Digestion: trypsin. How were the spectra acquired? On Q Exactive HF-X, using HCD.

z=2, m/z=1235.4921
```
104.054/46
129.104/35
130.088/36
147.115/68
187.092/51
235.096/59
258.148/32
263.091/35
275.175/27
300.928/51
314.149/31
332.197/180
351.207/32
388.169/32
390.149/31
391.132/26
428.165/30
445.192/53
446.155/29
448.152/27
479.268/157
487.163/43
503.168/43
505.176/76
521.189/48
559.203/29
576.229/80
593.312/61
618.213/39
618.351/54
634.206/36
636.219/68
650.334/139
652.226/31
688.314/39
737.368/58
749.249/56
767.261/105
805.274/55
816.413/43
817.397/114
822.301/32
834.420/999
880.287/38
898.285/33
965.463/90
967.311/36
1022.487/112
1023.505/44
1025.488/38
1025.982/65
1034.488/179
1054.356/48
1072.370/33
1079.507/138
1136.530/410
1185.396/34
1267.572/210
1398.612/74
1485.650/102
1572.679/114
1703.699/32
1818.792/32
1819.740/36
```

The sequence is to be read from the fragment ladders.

The precursor ion (m/z 1235.4921, charge 2+) has a neutral mass of 2468.970 Da.

The y-ion series, read from the C-terminus, with a start of 19.018 (water plus a proton):
y1 147.115: +128.097 = K
y2 275.175: +128.060 = Q
y3 332.197: +57.022 = G
y4 479.268: +147.071 = F
y5 593.312: +114.044 = N
y6 650.334: +57.022 = G
y7 737.368: +87.034 = S
y8 834.420: +97.052 = P
y9 965.463: +131.043 = M
y10 1022.487: +57.024 = G
y11 1079.507: +57.020 = G
y12 1136.530: +57.023 = G
y13 1267.572: +131.042 = M
y14 1398.612: +131.040 = M
y15 1485.650: +87.038 = S
y16 1572.679: +87.029 = S
Remainder from the last y ion to MH+: 897.30 = a gap, left open

b series, read from the N-terminus, starting from a proton (1.007):
b2 263.091: +262.084 = a gap consistent with D + F, or M + M
b? 521.189: +258.098 = maybe E + E
b? 767.261: +246.072 = a gap consistent with D + M
b? 1072.370: +305.109 = a gap, left open

The complement of y 1572.679 lies 131.04 from b 767.261: M

These singly charged ions give only part of the sequence: [262.084 Da][258.098 Da][246.072 Da]MSSMMGGGMPSGNFGQK.

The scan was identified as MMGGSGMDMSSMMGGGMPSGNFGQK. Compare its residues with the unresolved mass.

262.084 Da is MM, whose residues add up to 262.081.
258.098 Da is GGSG, whose residues add up to 258.096.
246.072 Da is MD, whose residues add up to 246.067.
Its calculated mass is 2468.938 Da, and the precursor gives 2468.970.

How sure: very high
Annotated peaks: 147.115 -> y1, 275.175 -> y2, 332.197 -> y3, 479.268 -> y4, 593.312 -> y5, 650.334 -> y6, 737.368 -> y7, 834.420 -> y8, 965.463 -> y9, 1022.487 -> y10, 1079.507 -> y11, 1136.530 -> y12, 1267.572 -> y13, 1398.612 -> y14, 1485.650 -> y15, 1572.679 -> y16, 263.091 -> b2, 521.189 -> b6, 767.261 -> b8, 1072.370 -> b11, 129.104 -> y1-H2O, 130.088 -> y1-NH3, 258.148 -> y2-NH3, 816.413 -> y8-H2O, 817.397 -> y8-NH3, 446.155 -> b5-H2O, 749.249 -> b8-H2O, 880.287 -> b9-H2O, 1054.356 -> b11-H2O, 1185.396 -> b12-H2O, 235.096 -> a2, 391.132 -> internal-SGMD, 104.054 -> imm(M)